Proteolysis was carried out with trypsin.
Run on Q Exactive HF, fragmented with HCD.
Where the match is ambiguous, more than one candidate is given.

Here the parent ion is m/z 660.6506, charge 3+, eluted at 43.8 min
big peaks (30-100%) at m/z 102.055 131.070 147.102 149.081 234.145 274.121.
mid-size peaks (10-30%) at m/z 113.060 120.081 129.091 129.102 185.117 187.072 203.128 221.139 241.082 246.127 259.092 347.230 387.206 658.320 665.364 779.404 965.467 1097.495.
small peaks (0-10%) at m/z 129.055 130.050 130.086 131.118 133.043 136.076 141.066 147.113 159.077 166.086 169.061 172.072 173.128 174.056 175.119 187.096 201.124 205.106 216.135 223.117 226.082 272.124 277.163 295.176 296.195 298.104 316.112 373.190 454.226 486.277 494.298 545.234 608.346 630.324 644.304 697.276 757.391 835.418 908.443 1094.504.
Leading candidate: IC[+57.0215]IVDGVEEGENGNFLSK
ID confidence: secure, 99%
Modified residues: carbamidomethylation on C2
Monoisotopic mass: 1978.9306 Da
Matched intensity: 45%
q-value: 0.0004
Precursor neutral mass: 1978.930 Da
Fragment ions: 102.055 = imm E; 120.081 = imm F; 129.102 = y1-H2O; 130.086 = y1-NH3; 133.043 = imm C(cam); 147.113 = y1; 216.135 = y2-H2O; 234.145 = y2; 246.127 = a2; 272.124 = int. VDG; 274.121 = b2; 298.104 = int. EEG-H2O; 316.112 = int. EEG; 347.230 = y3; 373.190 = int. C[+57.0215]IV; 387.206 = b3; 486.277 = b4; 494.298 = y4; 608.346 = y5; 630.324 = a6; 658.320 = b6; 665.364 = y6; 757.391 = b7; 779.404 = y7; 908.443 = y8; 965.467 = y9; 1094.504 = y10